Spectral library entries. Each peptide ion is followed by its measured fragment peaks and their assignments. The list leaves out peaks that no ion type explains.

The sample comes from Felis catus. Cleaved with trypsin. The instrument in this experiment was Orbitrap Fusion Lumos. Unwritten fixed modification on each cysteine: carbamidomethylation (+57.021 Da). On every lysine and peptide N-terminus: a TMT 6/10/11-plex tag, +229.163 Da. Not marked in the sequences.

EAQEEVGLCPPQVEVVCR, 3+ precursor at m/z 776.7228
102.054	6 <Imm-E>
133.042	18 <Imm-C(cam)>
175.118	7 <y1>
226.118	9 <internal-PQ>
230.169	11 <cleaved tag>
323.170	7 <internal-PPQ>
325.186	4 <internal-PQV>
335.149	5 <y2>
359.212	9 <b1>
430.249	10 <b2>
434.217	6 <y3>
485.244	5 <y8-NH3 2+>
493.757	17 <y8 2+>
533.286	9 <y4>
542.283	58 <y9 2+>
558.307	18 <b3>
650.348	5 <internal-PPQVEV>
659.352	6 <a4>
662.327	12 <y5>
687.350	30 <b4>
761.396	18 <y6>
788.398	10 <a5>
816.392	59 <b5>
872.432	4 <y7-NH3>
887.467	4 <a6>
889.454	8 <y7>
915.461	28 <b6>
972.481	82 <b7>
986.506	35 <y8>
1066.532	7 <y9-NH3>
1083.560	100 <y9>
1217.599	7 <a9>
1243.590	18 <y10>
1245.595	8 <b9>
P(correct): 0.99